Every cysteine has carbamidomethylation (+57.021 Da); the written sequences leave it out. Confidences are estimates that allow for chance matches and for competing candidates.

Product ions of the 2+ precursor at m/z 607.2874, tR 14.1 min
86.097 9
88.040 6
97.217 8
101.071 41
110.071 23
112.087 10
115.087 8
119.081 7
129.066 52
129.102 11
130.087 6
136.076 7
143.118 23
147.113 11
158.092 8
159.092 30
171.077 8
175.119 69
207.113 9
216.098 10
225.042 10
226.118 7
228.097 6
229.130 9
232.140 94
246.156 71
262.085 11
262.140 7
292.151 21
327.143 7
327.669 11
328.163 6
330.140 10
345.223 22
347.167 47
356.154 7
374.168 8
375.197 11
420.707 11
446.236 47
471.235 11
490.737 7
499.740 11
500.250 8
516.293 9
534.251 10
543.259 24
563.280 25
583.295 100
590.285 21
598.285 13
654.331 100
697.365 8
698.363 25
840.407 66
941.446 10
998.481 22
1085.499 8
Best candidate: GASGTWAHAEAR, confident
Mass error: -2.7 ppm; Intensity explained: 63%; Backbone bonds with an ion: 10 of 11; Order taken from the database: G1-A2
Peak assignments: a2 101.071 | Imm-H 110.071 | Imm-R-NH3 112.087 | b2 129.066 | y1-NH3 158.092 | Imm-W 159.092 | y1 175.119 | b3 216.098 | y2-NH3 229.130 | y2 246.156 | y6^2+ 327.669 | b5-H2O 356.154 | b5 374.168 | y3 375.197 | y7^2+ 420.707 | y4 446.236 | y8^2+ 471.235 | y9-H2O^2+ 490.737 | y9^2+ 499.740 | y10-H2O^2+ 534.251 | y10^2+ 543.259 | y5 583.295 | parent-H2O^2+ 598.285 | y6 654.331 | y7 840.407 | y9 998.481 | y10 1085.499

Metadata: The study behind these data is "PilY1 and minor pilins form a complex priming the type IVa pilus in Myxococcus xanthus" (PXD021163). Taxon: Myxococcus xanthus DK 1622. Conditions of this sample: strain: DK1622 derivative. Proteins were cut into peptides with trypsin. The peptides were measured on Q Exactive.